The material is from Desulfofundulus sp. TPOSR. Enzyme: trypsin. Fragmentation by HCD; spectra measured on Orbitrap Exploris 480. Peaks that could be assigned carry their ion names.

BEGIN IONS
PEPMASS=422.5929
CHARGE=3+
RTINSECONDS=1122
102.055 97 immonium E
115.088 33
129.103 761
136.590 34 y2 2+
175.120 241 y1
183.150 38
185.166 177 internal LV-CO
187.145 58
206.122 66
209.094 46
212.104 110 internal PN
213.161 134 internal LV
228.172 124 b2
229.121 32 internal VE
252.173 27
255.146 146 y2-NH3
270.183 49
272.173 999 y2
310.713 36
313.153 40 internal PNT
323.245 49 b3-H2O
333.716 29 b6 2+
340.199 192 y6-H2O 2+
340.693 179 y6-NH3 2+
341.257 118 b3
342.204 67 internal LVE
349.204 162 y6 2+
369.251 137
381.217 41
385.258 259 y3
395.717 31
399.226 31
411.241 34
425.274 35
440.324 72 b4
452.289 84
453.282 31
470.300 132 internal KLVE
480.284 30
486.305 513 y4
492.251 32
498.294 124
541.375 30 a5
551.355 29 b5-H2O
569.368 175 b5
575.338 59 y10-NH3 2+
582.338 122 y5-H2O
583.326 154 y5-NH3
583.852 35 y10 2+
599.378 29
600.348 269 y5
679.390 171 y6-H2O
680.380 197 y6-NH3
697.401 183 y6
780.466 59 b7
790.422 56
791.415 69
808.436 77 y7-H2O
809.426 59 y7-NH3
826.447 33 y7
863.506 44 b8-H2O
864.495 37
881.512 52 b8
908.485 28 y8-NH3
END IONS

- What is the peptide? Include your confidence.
  1. VKLVEPNTIPR - 0.99

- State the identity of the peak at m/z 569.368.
  You are looking at b5 at m/z 569.368, which corresponds to the first 5 residues (VKLVE), charge 1+.

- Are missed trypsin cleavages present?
  Yes, 1; the enzyme did not cut after K2.